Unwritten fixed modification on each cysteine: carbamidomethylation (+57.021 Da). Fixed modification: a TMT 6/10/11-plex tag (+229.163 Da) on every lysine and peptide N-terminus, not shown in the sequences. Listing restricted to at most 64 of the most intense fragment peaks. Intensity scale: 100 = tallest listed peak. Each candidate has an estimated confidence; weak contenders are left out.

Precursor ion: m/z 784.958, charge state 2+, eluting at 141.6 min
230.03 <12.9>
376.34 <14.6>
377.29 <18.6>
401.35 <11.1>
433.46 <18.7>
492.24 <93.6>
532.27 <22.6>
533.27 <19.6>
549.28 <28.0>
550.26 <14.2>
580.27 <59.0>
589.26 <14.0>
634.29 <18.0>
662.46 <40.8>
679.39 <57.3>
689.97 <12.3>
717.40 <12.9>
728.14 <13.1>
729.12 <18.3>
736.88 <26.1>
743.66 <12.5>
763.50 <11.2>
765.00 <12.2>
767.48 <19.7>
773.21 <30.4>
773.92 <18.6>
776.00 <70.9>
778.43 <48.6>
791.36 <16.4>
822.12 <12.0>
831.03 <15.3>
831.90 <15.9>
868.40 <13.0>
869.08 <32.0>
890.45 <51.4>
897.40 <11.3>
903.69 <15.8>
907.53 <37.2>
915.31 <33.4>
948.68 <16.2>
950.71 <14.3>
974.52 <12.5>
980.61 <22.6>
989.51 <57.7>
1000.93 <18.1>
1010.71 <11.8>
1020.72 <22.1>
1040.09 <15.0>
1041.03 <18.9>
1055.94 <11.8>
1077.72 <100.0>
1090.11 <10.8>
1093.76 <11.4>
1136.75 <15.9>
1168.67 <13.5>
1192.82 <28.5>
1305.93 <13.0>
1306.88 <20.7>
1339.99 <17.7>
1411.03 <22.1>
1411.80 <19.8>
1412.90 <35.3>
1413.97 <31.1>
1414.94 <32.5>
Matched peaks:
  1077.72 y8
  492.24 b2
  776.00 precursor-18^2+
  580.27 y3
  989.51 b7
  679.39 y4
  890.45 b6
  778.43 y5
  662.46 b4
  907.53 y6
  549.28 b3
  1020.72 y7
  377.29 b1
  634.29 a4
  791.36 b5
  1136.75 b8
  376.34 y1
Peptide call: FDGIEVVFGK
Estimated probability: 0.99
PTMs: only the fixed ones
Molecular formula: C69[13C]8H119N13[15N]2O19
Calculated mass: 1567.9016 Da
Intensity explained: 47%
Cleavages seen: 9 of 9
Protein match: PHP domain protein (PAPYR_820, A0ABQ8V139)
Organism: Paratrimastix pyriformis
Observed mass: 1567.901 Da
Order not fixed by the main ion series: none

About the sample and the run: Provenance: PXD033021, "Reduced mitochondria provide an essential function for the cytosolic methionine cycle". Source organism: Paratrimastix pyriformis. Recorded for this sample: material: cells; tmt channels: differential centrifugation subcellular fractions (LOPIT). Cleaved with trypsin. Run on Orbitrap Fusion, fragmented with CID. The fragment scans are low resolution (about ±0.5 m/z).